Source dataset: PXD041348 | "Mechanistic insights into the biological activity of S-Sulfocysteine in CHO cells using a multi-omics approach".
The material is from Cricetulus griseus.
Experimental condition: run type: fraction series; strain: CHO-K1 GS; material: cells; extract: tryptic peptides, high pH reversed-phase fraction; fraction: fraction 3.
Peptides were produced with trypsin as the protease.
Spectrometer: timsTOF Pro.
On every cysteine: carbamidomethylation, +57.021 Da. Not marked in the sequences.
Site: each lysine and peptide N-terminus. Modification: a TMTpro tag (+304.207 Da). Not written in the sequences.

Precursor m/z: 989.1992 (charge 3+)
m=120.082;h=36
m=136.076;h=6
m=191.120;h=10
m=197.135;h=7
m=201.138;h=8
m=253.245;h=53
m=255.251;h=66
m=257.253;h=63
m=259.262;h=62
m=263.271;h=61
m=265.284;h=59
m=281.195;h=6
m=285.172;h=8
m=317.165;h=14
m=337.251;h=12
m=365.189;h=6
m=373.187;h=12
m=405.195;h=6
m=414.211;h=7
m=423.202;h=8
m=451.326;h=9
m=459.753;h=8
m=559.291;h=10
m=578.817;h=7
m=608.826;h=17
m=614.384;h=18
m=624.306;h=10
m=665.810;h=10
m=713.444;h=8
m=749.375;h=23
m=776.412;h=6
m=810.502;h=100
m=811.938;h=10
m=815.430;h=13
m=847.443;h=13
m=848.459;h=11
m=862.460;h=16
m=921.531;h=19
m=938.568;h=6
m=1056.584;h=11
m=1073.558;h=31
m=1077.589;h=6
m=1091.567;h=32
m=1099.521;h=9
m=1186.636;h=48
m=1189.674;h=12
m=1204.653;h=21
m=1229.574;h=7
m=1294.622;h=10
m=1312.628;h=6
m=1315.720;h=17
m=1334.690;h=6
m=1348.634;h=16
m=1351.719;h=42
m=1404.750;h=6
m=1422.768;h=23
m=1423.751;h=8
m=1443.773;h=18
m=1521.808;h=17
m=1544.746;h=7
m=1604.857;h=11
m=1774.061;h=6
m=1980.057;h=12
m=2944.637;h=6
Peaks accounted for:
y1 451.326
y2 614.384
y3 713.444
y4 810.502
y5 938.568
b4 749.375
b5 862.460
b7 1091.567
b8 1204.653
b9 1351.719
b10 1422.768
b11 1521.808
y5-NH3 921.531
b7-H2O 1073.558
b8-H2O 1186.636
b9-NH3 1334.690
b10-H2O 1404.750
b12-H2O 1604.857
internal-FQP 373.187
imm(F) 120.082
imm(Y) 136.076
Peptide matches:
1. SENNIQTIFAVTEEFQPVYK 99%
Mods: only the fixed ones
Precursor mass error: +0.9 ppm
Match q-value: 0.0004
Source protein: Integrin beta (Itgb1, G3HZ55)
Organism: Cricetulus griseus
Precursor neutral mass: 2964.576 Da
Peptide ends: one end was not made by the enzyme
Stretches of unproven order: S1-N4, Q6-T7, T12-F15